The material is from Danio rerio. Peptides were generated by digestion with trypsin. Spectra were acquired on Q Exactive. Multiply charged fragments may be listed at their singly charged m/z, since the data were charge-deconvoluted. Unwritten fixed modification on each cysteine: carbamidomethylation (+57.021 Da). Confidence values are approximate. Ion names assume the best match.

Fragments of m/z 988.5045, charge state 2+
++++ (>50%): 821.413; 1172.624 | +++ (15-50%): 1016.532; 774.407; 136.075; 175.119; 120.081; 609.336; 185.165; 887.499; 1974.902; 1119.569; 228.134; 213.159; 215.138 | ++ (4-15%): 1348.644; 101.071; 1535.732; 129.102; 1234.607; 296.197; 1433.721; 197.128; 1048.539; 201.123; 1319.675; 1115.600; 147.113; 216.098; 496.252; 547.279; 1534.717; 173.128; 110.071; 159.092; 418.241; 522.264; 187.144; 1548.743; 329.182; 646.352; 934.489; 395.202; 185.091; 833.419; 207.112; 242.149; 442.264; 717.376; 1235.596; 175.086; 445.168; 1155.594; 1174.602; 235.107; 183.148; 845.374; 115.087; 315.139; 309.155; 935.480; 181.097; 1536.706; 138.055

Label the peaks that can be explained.
175.119 → y_1 +R
418.241 → y_4 +AAT
547.279 → y_5 +E
646.352 → y_6 +V
717.376 → y_7 +A
774.407 → y_8 +G
887.499 → y_9 +L
1016.532 → y_10 +E
1115.600 → y_11 +V
1172.624 → y_12 +G
1319.675 → y_13 +F
1433.721 → y_14 +N
1548.743 → y_15 +D
213.159 → b_2 +LV
1155.594 → y_12-NH3
185.165 → a_2
228.134 → int GAV
242.149 → int LGA
445.168 → int SQDN
101.071 → imm. Q
120.081 → imm. F

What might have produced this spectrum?
#1 LVSQDNFGVELGAVEAATR | 99%

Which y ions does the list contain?
y1, y4, y5, y6, y7, y8, y9, y10, y11, y12, y13, y14 and y15.

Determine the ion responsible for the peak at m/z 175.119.
mz=175.119; ion=y_1; description=the last residue (R), charge 1+

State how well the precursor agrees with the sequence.
Theoretical m/z 988.5078; mass error -3.3 ppm.

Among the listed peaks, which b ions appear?
b2.